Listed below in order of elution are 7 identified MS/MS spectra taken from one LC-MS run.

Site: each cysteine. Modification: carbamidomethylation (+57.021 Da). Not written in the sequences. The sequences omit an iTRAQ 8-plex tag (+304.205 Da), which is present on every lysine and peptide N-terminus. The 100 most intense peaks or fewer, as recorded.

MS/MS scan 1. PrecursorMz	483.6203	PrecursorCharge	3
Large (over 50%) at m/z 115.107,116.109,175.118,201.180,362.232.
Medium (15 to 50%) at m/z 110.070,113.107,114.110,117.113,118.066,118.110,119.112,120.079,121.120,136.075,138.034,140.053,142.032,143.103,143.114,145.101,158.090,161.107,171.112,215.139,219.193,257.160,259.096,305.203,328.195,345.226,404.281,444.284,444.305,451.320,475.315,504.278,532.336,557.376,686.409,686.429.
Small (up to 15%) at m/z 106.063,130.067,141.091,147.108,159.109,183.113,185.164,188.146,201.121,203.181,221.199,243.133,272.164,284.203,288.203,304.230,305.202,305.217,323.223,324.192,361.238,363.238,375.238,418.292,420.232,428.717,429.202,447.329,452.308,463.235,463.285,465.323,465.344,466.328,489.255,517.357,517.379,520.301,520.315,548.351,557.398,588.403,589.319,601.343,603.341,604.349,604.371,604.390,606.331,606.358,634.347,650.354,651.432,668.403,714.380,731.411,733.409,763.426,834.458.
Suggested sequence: VLAEQVEISR with an M+1 precursor 0.90
Matched peaks: tag reporter (113.107), tag reporter (114.110), tag reporter (115.107), tag reporter (116.109), tag reporter (117.113), tag reporter (118.110), tag reporter (119.112), tag reporter (121.120), y1-NH3+ (158.090), y1+ (175.118), y3+ (375.238), b1+ (404.281), y4+ (504.278), b2+ (517.357), b3+ (588.403), y5+ (603.341), y5+ M+1 (604.349), y6-NH3+ (714.380), y6+ (731.411)

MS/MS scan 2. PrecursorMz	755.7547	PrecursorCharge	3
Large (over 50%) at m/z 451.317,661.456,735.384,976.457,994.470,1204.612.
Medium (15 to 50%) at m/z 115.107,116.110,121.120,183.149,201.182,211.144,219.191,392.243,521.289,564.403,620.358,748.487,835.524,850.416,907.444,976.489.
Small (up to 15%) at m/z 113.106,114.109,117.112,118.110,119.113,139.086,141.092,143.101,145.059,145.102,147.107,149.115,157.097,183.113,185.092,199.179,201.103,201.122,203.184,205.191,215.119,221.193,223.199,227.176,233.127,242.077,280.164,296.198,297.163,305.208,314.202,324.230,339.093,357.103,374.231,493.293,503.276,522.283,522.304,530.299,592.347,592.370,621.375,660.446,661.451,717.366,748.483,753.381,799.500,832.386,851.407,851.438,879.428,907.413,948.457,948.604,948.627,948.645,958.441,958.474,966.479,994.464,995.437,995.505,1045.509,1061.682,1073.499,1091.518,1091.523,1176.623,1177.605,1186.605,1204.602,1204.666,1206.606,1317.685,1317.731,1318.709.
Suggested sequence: SEVDN[+0.9840]GSPIIISSPLK 0.99
Matched peaks: tag reporter (113.106), tag reporter (114.109), tag reporter (115.107), tag reporter (116.110), tag reporter (117.112), tag reporter (118.110), tag reporter (119.113), tag reporter (121.120), GS internal (145.059), SP-CO internal (157.097), IS-H2O internal (183.113), PI-CO internal (183.149), SP internal (185.092), II-CO internal (199.179), IS internal (201.122), PI internal (211.144), II internal (227.176), PII internal (324.230), b1+ (392.243), y1+ (451.317), a2+ (493.293), b2-H2O+ (503.276), b2+ (521.289), y2+ (564.403), b3+ (620.358), y3+ (661.456), b4-H2O+ (717.366), b4+ (735.384), y4+ (748.487), y5+ (835.524), b5+ (850.416), y6+ (948.604), b7-H2O+ (976.457), b7+ (994.464), y7+ (1061.682), b8-H2O+ (1073.499), b8+ (1091.518), b9+ (1204.602), b10+ (1317.685)

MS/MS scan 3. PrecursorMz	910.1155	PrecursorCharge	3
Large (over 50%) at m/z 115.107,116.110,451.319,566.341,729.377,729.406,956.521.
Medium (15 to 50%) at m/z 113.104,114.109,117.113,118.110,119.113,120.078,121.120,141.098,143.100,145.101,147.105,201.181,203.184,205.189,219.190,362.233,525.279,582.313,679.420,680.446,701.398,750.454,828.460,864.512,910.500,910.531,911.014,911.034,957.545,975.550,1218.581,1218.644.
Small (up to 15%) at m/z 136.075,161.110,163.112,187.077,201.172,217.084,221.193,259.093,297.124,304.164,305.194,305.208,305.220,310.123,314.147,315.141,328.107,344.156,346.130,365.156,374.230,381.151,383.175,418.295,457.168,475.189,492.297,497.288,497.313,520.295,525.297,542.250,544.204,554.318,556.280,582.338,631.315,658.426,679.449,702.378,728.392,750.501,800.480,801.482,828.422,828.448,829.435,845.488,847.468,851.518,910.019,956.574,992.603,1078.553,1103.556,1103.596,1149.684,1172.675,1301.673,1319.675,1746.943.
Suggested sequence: GYGFVQFDTEESAQNAIDK with an M+1 precursor 0.95
Matched peaks: tag reporter (113.104), tag reporter (114.109), tag reporter (115.107), tag reporter (116.110), tag reporter (117.113), tag reporter (118.110), tag reporter (119.113), tag reporter (121.120), imm(Y) (136.075), GFV internal (304.164), AQN internal (314.147), b1+ (362.233), y1+ (451.319), b2+ (525.297), a3+ (554.318), y2+ (566.341), b3+ (582.313), y3+ (679.420), b4+ (729.377), y4+ (750.454), b5+ (828.460), y5-NH3+ (847.468), y5+ (864.512), b6+ (956.521), y6-NH3+ (975.550), b7+ (1103.596), b9+ (1319.675)

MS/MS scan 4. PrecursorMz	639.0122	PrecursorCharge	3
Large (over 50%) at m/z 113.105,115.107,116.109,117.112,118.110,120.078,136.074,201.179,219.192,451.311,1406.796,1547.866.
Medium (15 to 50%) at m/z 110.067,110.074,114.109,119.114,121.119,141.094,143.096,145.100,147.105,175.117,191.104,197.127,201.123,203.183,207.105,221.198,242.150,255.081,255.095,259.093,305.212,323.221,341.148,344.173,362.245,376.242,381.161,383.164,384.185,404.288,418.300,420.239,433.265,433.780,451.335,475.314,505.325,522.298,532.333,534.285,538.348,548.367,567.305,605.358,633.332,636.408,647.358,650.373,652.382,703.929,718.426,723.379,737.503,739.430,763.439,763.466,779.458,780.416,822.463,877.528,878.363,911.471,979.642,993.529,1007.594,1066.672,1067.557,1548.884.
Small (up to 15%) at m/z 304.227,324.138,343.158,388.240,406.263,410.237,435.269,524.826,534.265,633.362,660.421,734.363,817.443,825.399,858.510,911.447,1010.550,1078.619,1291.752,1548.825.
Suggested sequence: DNVFVNVVASVQYR with an M+1 precursor 0.85
Matched peaks: tag reporter (113.105), tag reporter (114.109), tag reporter (115.107), tag reporter (116.109), tag reporter (117.112), tag reporter (118.110), tag reporter (119.114), tag reporter (121.119), imm(Y) (136.074), y1+ (175.117), intact tag (305.212), b1+ (420.239), b2+ (534.285), a3+ (605.358), b3+ (633.362), y6+ (723.379), b4+ (780.416), y7+ (822.463), b6+ (993.529)

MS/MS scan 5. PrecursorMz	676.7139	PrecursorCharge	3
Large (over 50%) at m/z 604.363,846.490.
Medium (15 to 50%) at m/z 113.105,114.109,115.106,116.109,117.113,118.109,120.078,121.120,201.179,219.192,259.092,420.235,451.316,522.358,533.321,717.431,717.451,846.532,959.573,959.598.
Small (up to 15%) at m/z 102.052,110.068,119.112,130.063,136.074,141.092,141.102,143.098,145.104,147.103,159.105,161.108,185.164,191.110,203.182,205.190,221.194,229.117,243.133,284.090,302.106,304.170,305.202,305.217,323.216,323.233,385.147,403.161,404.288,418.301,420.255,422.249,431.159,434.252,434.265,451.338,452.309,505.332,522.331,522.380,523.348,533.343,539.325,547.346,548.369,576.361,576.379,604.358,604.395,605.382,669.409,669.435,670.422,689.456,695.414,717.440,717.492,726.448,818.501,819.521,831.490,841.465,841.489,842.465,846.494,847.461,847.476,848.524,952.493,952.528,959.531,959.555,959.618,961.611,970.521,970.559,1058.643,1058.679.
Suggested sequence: DLALELVEN[+0.9840]GFAK 0.90
Matched peaks: tag reporter (113.105), tag reporter (114.109), tag reporter (115.106), tag reporter (116.109), tag reporter (117.113), tag reporter (118.109), tag reporter (119.112), tag reporter (121.120), VE internal (229.117), LE internal (243.133), b1+ (420.235), y1+ (451.316), a2+ (505.332), y2+ (522.358), b2+ (533.321), a3+ (576.361), b3+ (604.363), y3+ (669.435), a4+ (689.456), b4+ (717.440), y4+ (726.448), y5+ (841.465), y5+ M+1 (842.465), b5+ (846.490), y6-H2O+ (952.493), b6+ (959.573), y6+ (970.521), b7+ (1058.643)

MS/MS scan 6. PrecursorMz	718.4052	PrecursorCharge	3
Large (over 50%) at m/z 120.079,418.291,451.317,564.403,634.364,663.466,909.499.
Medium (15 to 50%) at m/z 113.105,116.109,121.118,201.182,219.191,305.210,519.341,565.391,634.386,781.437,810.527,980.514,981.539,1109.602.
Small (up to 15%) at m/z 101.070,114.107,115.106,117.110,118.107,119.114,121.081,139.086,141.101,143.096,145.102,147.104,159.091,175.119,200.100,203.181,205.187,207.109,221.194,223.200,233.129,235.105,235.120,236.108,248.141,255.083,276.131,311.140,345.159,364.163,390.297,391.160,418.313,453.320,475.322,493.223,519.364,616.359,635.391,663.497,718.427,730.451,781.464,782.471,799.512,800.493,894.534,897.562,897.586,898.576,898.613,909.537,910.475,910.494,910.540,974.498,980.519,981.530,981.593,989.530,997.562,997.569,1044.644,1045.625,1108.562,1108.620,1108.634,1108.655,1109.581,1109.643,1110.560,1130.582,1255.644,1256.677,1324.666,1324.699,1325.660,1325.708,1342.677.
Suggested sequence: LTN[+0.9840]FQAQFSFVIK with an M+1 precursor 0.85
Matched peaks: imm(Q) (101.070), tag reporter (113.105), tag reporter (114.107), tag reporter (115.106), tag reporter (116.109), tag reporter (117.110), tag reporter (118.107), tag reporter (119.114), tag reporter (121.118), QA internal (200.100), FS-CO internal (207.109), FS internal (235.105), FQ internal (276.131), intact tag (305.210), a1+ (390.297), N[+0.9840]FQ internal (391.160), b1+ (418.291), y1+ (451.317), b2+ (519.341), y2+ (564.403), b3-H2O+ (616.359), b3+ (634.364), y3+ (663.466), b4+ (781.437), y4+ (810.527), y5+ (897.562), b5+ (909.499), b6+ (980.519), b6+ M+1 (981.530), y6+ (1044.644), b8+ (1255.644), b9-H2O+ (1324.699), b9-H2O+ M+1 (1325.708), b9+ (1342.677)

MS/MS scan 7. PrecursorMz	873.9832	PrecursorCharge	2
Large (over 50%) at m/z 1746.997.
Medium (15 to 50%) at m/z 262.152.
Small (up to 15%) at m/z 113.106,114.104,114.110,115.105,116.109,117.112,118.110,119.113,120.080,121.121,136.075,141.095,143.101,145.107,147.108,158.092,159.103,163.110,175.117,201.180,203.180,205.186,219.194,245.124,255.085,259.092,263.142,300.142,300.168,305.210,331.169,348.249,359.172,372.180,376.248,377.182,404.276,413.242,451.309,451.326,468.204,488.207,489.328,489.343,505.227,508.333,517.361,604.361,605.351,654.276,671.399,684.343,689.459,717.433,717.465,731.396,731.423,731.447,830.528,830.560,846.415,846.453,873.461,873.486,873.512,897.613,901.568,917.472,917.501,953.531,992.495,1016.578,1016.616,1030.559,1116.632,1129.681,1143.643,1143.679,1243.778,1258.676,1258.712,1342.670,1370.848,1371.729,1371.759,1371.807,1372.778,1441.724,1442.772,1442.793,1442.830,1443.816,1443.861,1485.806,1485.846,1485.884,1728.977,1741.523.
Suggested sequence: ALDILADILQN[+0.9840]SR 0.98
Matched peaks: tag reporter (113.106), tag reporter (114.104), tag reporter (114.110), tag reporter (115.105), tag reporter (116.109), tag reporter (117.112), tag reporter (118.110), tag reporter (119.113), tag reporter (121.121), y1-NH3+ (158.092), y1+ (175.117), y2-NH3+ (245.124), y2+ (262.152), a1+ (348.249), y3-H2O+ (359.172), b1+ (376.248), y3+ (377.182), DILA internal (413.242), y4-NH3+ (488.207), b2+ (489.328), y4+ (505.227), b3+ (604.361), b4+ (717.433), y6+ (731.396), b5+ (830.528), b6+ (901.568), y8+ (917.472), b7+ (1016.578), y9+ (1030.559), b8+ (1129.681), y10+ (1143.643), y11+ (1258.676), b10+ (1370.848), y12+ (1371.759), b11+ (1485.846), precursor+ (1746.997)

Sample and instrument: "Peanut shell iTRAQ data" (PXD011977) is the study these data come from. The sample was taken from Arachis hypogaea. Recorded for this sample: run type: fraction series; material: shell; extract: high-pH reversed-phase peptide fraction; itraq channels: mixed treatment conditions. Cleavage enzyme: trypsin. Run on TripleTOF 5600.